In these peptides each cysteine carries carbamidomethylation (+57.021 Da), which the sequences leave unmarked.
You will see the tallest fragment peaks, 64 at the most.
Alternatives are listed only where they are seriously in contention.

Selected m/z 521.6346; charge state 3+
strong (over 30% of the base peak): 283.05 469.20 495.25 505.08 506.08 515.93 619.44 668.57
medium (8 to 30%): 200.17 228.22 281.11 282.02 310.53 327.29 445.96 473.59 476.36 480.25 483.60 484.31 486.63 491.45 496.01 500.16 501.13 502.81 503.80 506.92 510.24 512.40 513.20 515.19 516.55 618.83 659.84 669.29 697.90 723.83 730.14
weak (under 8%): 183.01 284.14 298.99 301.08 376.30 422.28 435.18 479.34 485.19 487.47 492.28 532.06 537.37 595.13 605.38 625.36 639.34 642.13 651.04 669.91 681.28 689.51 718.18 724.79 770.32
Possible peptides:
1. NLVYKAAIAKDTQK, 0.99
Calculated mass: 1561.8828 Da
Intensity explained: 20%
Cleavages seen: 6 of 13
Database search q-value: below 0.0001
From protein: Acyl-CoA dehydrogenase (B2M23_01180, A0AAC9W1U1)
Protein positions: 297-310
Neutral mass: 1561.882 Da
Identified fragments: b2 228.22, b3 327.29, y3 376.30, y4 491.45, y4 13C 492.28, precursor-H2O+++ 515.93, y5 619.44, y12++ 668.57, b6 689.51

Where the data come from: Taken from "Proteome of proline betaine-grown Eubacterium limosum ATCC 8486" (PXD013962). The sample is from Eubacterium limosum. Sample details: strain: ATCC 8486; material: cells; medium: defined medium with 50 mM proline betaine; treatment: growth substrate proline betaine. The digestion used trypsin. MS used: Orbitrap Fusion. Fragment m/z values are accurate only to about 0.5.